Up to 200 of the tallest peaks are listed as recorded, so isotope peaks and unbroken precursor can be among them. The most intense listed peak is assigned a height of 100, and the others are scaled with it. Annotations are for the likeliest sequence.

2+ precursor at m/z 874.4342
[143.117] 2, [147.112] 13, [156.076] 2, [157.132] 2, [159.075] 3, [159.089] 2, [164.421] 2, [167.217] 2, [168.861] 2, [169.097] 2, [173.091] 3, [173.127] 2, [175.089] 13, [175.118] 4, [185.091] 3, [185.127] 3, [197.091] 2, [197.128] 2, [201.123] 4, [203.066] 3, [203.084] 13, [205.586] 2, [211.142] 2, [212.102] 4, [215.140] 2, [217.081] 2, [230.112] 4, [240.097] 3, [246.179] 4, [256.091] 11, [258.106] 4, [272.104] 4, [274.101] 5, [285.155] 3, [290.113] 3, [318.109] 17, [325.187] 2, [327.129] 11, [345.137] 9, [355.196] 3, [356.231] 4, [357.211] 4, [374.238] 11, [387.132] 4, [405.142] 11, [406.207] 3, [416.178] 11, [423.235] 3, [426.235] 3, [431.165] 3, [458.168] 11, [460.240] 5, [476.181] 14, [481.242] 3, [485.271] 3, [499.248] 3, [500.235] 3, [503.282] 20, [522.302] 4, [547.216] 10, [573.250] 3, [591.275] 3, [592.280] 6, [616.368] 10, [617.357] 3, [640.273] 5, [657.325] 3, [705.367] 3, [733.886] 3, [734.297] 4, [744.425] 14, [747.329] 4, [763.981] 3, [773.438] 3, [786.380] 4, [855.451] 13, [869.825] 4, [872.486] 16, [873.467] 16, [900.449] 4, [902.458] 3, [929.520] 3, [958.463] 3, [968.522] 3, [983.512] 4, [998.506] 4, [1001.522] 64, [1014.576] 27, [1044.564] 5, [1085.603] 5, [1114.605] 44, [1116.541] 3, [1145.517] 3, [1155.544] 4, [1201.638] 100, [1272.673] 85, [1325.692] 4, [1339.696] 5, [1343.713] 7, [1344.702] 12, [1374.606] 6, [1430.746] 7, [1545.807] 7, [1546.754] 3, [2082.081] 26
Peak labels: 147.112 = y1+, 246.179 = y2+, 374.238 = y3+, 503.282 = y4+, 616.368 = y5+, 744.425 = y6+, 872.486 = y7+, 1001.522 = y8+, 1114.605 = y9+, 1201.638 = y10+, 1272.673 = y11+, 1343.713 = y12+, 1430.746 = y13+, 203.084 = b2+, 318.109 = b3+, 405.142 = b4+, 476.181 = b5+, 547.216 = b6+, 747.329 = b8+, 1374.606 = b13+, 357.211 = y3-NH3+, 485.271 = y4-H2O+, 855.451 = y7-NH3+, 983.512 = y8-H2O+, 1325.692 = y12-H2O+, 387.132 = b4-H2O+, 458.168 = b5-H2O+, 175.089 = a2+, 290.113 = a3+, 159.075 = int(SA), 173.127 = int(SL-CO), 201.123 = int(SL), 203.066 = int(DS), 212.102 = int(SAA-H2O), 230.112 = int(SAA), 240.097 = int(EQ-H2O), 256.091 = int(ADS-H2O), 258.106 = int(EQ), 274.101 = int(ADS), 345.137 = int(ADSA), 499.248 = int(LEQQ)
ID: MADSAASLEQQLEQVK
Probability correct: 99%
Modifications: none; Molecular formula: C72H122N20O28S; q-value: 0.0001; Species: Homo sapiens; Measured neutral mass: 1746.854 Da

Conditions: This one is from Homo sapiens. Sample details: strain: HCT116; material: cells; treatment: doxorubicin and biotin; dose: doxorubicin 1 µM; biotin 50 µM; time: 24 h; medium: McCoy's 5A with dialyzed FBS; extract: streptavidin enrichment of biotinylated proteins. Protein cleavage by trypsin. Instrument used: Q Exactive. These are deconvoluted peaks, so an ion of higher charge, the precursor included, can appear at its 1+ m/z.